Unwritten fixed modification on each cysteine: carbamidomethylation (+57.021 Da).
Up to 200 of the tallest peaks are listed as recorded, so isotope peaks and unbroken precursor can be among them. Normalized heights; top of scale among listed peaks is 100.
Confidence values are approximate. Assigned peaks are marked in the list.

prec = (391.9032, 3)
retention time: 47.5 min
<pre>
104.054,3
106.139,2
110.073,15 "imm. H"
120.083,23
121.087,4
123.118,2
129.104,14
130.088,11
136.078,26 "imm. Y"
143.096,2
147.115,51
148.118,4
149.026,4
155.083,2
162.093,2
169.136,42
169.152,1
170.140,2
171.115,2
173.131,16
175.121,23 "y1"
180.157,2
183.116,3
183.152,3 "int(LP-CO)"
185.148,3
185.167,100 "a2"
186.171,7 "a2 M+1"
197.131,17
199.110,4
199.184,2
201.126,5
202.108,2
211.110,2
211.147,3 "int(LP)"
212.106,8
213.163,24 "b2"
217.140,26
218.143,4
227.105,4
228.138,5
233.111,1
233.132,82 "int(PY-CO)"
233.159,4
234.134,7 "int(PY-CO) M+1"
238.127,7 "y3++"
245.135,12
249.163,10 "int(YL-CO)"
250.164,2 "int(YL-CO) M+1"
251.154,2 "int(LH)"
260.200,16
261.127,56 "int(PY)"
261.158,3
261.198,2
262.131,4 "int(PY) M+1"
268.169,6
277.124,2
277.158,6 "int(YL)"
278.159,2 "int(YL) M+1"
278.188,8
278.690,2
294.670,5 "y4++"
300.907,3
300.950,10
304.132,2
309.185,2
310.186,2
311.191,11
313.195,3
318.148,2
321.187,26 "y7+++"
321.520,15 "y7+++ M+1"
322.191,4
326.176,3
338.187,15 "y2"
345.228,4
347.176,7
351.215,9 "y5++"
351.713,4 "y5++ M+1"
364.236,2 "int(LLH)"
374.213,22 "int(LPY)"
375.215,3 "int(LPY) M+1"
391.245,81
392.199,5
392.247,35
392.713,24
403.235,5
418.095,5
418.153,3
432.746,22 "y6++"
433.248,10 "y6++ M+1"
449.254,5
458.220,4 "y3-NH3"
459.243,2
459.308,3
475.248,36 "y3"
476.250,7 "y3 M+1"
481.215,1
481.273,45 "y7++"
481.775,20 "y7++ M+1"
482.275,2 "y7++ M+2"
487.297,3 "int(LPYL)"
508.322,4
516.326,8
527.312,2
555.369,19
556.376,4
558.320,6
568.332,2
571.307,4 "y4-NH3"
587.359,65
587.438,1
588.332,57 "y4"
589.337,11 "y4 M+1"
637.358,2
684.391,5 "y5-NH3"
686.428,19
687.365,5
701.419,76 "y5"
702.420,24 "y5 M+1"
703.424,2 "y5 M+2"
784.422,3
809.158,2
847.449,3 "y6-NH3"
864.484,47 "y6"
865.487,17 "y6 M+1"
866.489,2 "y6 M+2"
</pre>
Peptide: VLPYLLHYR (confidence 99%)
PTMs: none | Theoretical neutral mass: 1172.6706 Da | Error: +14.6 ppm | Share of listed intensity explained: 56% | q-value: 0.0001 | Observed mass: 1172.688 Da

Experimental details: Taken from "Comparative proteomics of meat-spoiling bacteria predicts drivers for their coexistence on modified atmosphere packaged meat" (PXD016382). Experimental condition: material: bacterial cells; medium: meat simulation medium; time: exponential growth phase. The digesting enzyme was trypsin. How were the spectra acquired? On Q Exactive HF-X, using HCD.